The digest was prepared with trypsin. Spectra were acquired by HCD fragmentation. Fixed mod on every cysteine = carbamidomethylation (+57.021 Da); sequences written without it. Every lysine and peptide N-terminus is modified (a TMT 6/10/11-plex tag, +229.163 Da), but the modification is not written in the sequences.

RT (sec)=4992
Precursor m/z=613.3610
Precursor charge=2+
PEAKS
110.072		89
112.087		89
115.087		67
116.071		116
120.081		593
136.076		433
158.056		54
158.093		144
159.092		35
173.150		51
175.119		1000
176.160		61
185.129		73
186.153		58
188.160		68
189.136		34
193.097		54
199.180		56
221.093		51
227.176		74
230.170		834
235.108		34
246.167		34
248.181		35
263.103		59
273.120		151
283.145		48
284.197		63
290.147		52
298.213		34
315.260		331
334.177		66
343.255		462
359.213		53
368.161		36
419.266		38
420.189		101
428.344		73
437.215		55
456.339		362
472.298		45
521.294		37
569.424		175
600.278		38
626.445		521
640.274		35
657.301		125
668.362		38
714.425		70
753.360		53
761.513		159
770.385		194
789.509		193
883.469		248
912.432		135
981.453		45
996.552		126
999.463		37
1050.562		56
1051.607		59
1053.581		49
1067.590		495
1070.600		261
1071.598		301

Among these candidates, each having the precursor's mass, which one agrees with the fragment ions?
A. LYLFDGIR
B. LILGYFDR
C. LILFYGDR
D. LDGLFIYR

Answer: B
Compare the matched b and y ions: 4 for A, 13 for B, 9 for C and 4 for D.

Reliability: near certain, 99%
Fragment assignments:
  112.087 imm R-NH3
  120.081 imm F
  136.076 imm Y
  158.093 y1-NH3
  175.119 y1
  193.097 internal-GY-CO
  199.180 internal-IL-CO
  221.093 internal-GY
  227.176 internal-IL
  230.170 intact tag
  235.108 internal-FD-CO
  263.103 internal-FD
  273.120 y2-NH3
  284.197 internal-ILG
  290.147 y2
  315.260 a1
  334.177 internal-LGY
  343.255 b1
  368.161 internal-GYF
  420.189 y3-NH3
  428.344 a2
  437.215 y3
  456.339 b2
  569.424 b3
  600.278 y4
  626.445 b4
  640.274 y5-NH3
  657.301 y5
  753.360 y6-NH3
  761.513 a5
  770.385 y6
  789.509 b5
  883.469 y7
  1051.607 b7